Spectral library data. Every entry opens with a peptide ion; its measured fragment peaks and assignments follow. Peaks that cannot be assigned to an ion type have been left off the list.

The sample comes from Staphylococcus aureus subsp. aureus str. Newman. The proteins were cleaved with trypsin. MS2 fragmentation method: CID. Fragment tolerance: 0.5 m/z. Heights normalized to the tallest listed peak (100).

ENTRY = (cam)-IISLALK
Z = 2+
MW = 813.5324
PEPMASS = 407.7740
m/z (Th)  INTENSITY assignment
143.11    13.1      a1
147.19    1.1       y1
256.18    50.8      a2
260.24    2.0       y2
284.19    12.9      b2
371.32    2.2       b3
398.82    9.7       p-H2O^2+
444.37    2.7       y4
531.39    100.0     y5
532.40    10.6      y5 M+1
555.25    3.8       b5
644.48    21.6      y6
645.47    4.1       y6 M+1
Confidence in the match: highly likely